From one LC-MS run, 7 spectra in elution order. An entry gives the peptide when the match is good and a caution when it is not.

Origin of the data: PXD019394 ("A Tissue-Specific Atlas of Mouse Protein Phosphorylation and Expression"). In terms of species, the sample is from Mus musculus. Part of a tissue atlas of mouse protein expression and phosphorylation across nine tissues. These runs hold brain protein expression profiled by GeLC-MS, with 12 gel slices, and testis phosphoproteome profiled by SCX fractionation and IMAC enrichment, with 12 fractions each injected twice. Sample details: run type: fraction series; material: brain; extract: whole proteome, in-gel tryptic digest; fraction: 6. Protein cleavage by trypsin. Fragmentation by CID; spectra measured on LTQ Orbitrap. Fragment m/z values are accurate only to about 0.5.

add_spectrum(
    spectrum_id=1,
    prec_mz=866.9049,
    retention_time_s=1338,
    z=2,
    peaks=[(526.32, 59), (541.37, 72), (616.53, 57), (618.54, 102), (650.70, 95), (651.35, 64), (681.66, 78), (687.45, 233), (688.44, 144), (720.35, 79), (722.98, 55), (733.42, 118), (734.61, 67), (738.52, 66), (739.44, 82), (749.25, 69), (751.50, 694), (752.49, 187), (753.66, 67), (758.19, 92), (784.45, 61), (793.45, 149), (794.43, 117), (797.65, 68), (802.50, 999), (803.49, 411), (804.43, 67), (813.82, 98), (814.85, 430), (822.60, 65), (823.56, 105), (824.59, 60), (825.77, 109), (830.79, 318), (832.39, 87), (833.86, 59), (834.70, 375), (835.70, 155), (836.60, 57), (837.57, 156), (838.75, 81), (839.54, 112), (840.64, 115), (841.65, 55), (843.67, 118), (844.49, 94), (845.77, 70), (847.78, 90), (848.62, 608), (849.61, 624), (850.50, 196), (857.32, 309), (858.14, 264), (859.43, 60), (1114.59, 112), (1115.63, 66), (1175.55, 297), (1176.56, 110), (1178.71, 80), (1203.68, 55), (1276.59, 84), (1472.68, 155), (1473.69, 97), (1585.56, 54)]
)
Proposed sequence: KAQQTPTEDDNEDLK isolated at M+1 (0.98)
Source protein: Microtubule cross-linking factor 3 (Mtcl3, Q6NZL0)
Protein positions: 510-524
Taxon: Mus musculus
Labelled peaks:
| m/z | ion |
|---|---|
| 618.54 | y5 |
| 733.42 | y6 |
| 734.61 | y6+i |
| 738.52 | b7-NH3 |
| 793.45 | b14^2 or y14-H2O^2 |
| 802.50 | y14^2 |
| 848.62 | y7 |
| 857.32 | precursor-H2O^2 |
| 1114.59 | b10 |
| 1115.63 | b10+i |
| 1175.55 | y10 |
| 1176.56 | y10+i |
| 1276.59 | y11 |
| 1472.68 | b13 |
| 1473.69 | b13+i |

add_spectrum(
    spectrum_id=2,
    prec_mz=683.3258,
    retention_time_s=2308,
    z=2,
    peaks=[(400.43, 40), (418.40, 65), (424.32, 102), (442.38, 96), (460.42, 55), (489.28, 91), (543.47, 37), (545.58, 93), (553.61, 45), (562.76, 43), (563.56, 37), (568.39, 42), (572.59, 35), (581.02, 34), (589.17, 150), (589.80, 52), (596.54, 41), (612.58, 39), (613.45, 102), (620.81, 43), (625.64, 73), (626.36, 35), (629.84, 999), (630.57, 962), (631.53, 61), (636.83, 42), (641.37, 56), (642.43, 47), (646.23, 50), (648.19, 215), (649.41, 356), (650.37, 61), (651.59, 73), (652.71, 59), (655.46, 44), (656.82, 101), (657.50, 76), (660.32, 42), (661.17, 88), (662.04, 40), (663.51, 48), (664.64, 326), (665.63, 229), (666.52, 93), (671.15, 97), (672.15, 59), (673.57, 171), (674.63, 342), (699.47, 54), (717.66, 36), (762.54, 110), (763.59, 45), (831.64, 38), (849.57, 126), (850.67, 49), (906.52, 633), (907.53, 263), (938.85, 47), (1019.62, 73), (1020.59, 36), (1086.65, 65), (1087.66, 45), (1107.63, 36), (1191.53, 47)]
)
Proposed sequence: TSASIGSLC[+57.0215]AD[+57.0215]AR (0.70)
Labelled peaks:
| m/z | ion |
|---|---|
| 418.40 | y3 |
| 442.38 | b5-H2O |
| 460.42 | b5 |
| 489.28 | y4 |
| 649.41 | y5 |
| 650.37 | y5+i |
| 674.63 | precursor-H2O^2 |
| 699.47 | b8-H2O |
| 762.54 | y6 |
| 763.59 | y6+i |
| 849.57 | y7 |
| 850.67 | y7+i |
| 906.52 | y8 |
| 907.53 | y8+i |
| 1019.62 | y9 |
| 1020.59 | y9+i |

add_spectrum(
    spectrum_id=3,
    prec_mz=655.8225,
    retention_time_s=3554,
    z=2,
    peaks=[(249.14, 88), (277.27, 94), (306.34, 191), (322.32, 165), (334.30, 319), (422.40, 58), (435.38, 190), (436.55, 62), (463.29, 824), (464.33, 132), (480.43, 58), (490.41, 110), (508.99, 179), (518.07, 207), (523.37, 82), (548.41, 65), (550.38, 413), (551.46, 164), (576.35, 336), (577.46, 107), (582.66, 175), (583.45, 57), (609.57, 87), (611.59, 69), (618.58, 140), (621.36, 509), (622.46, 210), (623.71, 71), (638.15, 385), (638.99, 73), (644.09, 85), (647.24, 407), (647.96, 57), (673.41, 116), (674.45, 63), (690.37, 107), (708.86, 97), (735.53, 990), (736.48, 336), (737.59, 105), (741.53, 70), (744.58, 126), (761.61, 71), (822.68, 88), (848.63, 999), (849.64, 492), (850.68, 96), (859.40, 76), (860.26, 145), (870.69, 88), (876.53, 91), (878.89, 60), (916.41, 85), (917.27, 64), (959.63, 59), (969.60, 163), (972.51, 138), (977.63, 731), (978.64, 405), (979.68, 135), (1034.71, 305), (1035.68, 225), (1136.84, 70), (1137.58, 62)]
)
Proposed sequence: FE[+57.0215]ELNADLFR (0.60) or FEE[+57.0215]LNADLFR (0.10)
The fragments leave the site open.
Labelled peaks under the best match:
| m/z | ion |
|---|---|
| 306.34 | a2 |
| 322.32 | y2 |
| 334.30 | b2 |
| 435.38 | y3 |
| 436.55 | y3+i |
| 463.29 | b3 |
| 464.33 | b3+i |
| 480.43 | y8-H2O^2 |
| 548.41 | a4 |
| 550.38 | y4 |
| 551.46 | y4+i |
| 576.35 | b4 |
| 577.46 | b4+i |
| 582.66 | y9^2 |
| 621.36 | y5 |
| 622.46 | y5+i |
| 647.24 | precursor-H2O^2 |
| 673.41 | b5-NH3 |
| 674.45 | b5-NH3+i |
| 690.37 | b5 |
| 735.53 | y6 |
| 736.48 | y6+i |
| 761.61 | b6 |
| 848.63 | y7 |
| 849.64 | y7+i |
| 859.40 | b7-NH3 |
| 876.53 | b7 |
| 959.63 | y8-H2O |
| 972.51 | b8-NH3 |
| 977.63 | y8 |
| 978.64 | y8+i |

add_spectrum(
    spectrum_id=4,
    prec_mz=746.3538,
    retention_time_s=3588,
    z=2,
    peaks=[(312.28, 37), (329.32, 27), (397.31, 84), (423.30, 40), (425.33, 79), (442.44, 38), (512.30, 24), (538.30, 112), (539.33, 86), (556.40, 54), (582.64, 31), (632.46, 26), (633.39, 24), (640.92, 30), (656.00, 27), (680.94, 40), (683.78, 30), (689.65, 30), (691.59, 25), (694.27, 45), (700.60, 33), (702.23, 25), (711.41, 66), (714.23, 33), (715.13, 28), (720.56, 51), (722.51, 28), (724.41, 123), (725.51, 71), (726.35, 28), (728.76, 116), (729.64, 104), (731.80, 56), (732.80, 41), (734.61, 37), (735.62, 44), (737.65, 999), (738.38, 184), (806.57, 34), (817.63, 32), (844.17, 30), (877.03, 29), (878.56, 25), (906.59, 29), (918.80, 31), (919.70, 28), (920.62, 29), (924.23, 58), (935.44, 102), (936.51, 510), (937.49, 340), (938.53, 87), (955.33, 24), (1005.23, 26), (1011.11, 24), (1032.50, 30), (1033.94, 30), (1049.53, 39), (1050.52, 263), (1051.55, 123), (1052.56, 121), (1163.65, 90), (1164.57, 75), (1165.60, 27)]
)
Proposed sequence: QSIINPDWN[+0.9840]FEK (0.90)
Source protein: Vesicle-fusing ATPase (Nsf, P46460)
Protein positions: 206-217
Taxon: Mus musculus
Labelled peaks:
| m/z | ion |
|---|---|
| 312.28 | b3-NH3 |
| 329.32 | b3 |
| 423.30 | y3 |
| 425.33 | b4-NH3 |
| 442.44 | b4 |
| 538.30 | y4 |
| 556.40 | b5 |
| 724.41 | y5 |
| 725.51 | y5+i |
| 737.65 | precursor-H2O^2 |
| 936.51 | y7 |
| 937.49 | y7+i |
| 1032.50 | y8-H2O |
| 1050.52 | y8 |
| 1163.65 | y9 |
| 1164.57 | y9+i |

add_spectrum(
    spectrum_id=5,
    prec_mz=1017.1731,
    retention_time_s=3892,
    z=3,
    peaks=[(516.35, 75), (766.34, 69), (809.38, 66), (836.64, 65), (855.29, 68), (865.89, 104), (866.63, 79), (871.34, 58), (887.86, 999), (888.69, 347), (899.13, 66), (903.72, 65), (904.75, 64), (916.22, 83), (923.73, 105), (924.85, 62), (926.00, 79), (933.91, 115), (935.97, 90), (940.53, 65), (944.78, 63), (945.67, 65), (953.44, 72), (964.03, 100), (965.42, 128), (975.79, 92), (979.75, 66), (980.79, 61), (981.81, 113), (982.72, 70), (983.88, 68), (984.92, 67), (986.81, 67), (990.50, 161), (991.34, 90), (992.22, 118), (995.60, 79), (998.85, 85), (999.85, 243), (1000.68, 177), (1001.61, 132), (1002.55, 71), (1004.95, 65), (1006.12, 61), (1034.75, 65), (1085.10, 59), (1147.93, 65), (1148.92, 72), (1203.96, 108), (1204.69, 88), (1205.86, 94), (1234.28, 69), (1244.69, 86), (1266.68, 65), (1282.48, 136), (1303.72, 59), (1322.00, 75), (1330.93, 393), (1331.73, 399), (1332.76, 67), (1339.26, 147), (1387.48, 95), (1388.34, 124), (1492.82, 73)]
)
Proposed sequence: FKLPPGEYVLVPSTFEPHKDGDFC[+57.0215]IR isolated at M+1 (0.45)
Labelled peaks:
| m/z | ion |
|---|---|
| 516.35 | b9^2 |
| 887.86 | y23^3 |
| 1244.69 | y10 |
| 1282.48 | y22^2 |
| 1330.93 | y23^2 |
| 1387.48 | y24^2 |

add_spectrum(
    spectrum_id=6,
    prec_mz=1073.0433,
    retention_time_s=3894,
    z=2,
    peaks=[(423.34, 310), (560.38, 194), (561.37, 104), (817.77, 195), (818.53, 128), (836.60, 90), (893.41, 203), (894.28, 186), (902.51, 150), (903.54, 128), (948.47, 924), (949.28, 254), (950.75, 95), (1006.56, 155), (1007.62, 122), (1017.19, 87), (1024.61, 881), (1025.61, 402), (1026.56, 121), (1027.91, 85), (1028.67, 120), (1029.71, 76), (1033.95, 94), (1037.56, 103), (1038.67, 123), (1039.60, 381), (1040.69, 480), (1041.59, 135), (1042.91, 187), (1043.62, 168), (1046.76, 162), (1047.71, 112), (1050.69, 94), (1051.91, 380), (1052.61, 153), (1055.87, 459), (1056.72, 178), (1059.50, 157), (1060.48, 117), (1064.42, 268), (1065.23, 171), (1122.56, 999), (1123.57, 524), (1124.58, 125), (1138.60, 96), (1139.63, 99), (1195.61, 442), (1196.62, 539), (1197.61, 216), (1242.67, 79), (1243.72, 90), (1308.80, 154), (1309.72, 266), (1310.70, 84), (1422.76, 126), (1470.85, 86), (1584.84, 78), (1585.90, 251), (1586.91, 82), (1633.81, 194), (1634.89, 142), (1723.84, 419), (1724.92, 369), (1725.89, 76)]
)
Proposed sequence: IMDYSLLLGVHN[+0.9840]IDQQER (0.75) or IMDYSLLLGVHNIDQQER isolated at M+1 (0.05)
The 1 Da shift has two readings: isotope or deamidation.
Labelled peaks under the best match:
| m/z | ion |
|---|---|
| 560.38 | y4 |
| 836.60 | b7 |
| 1006.56 | b9 |
| 1007.62 | b9+i |
| 1040.69 | y8 |
| 1041.59 | y8+i |
| 1064.42 | precursor-H2O^2 |
| 1122.56 | y9-NH3 |
| 1123.57 | y9-NH3+i |
| 1139.63 | y9 |
| 1196.62 | y10 |
| 1197.61 | y10+i |
| 1242.67 | b11 |
| 1309.72 | y11 |
| 1310.70 | y11+i |
| 1422.76 | y12 |
| 1470.85 | b13 |
| 1585.90 | b14 |
| 1586.91 | b14+i |

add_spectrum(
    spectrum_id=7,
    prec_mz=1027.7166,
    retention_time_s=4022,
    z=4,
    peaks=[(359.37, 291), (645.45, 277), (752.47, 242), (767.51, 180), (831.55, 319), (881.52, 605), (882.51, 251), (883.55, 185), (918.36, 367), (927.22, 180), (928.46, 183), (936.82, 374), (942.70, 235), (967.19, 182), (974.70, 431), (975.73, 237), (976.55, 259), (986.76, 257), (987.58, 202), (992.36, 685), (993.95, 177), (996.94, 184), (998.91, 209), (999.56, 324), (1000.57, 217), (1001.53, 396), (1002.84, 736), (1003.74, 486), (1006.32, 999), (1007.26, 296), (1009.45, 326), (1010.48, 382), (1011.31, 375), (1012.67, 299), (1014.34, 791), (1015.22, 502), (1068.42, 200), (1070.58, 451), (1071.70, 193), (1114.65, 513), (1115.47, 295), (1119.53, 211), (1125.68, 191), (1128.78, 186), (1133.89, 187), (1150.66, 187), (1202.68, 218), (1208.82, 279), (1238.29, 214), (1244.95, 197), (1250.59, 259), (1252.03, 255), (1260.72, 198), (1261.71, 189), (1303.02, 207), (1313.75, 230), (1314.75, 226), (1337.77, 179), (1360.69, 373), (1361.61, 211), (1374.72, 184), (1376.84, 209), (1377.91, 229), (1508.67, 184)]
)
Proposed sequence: MYTDIQEPM[+15.9949]LNAAQEQFGGNPFATVGSSSTSGEGTQPSR isolated at M+1 (0.40) or MYTDIQEPM[+15.9949]LN[+0.9840]AAQEQFGGNPFATVGSSSTSGEGTQPSR (0.30) or MYTDIQEPM[+15.9949]LNAAQ[+0.9840]EQFGGNPFATVGSSSTSGEGTQPSR (0.05) or MYTDIQEPM[+15.9949]LNAAQEQ[+0.9840]FGGNPFATVGSSSTSGEGTQPSR (0.05)
The 1 Da shift has two readings: isotope or deamidation.
Labelled peaks under the best match:
| m/z | ion |
|---|---|
| 359.37 | y3 |
| 645.45 | y6 |
| 752.47 | b6 |
| 831.55 | y8 |
| 881.52 | b7 |
| 882.51 | b7+i |
| 918.36 | y9 or y19-H2O^2 |
| 927.22 | y19^2 |
| 1012.67 | y21^2 |
| 1114.65 | y23^2 |
| 1125.68 | b9 |
| 1337.77 | y14 |
| 1376.84 | b25-H2O^2 |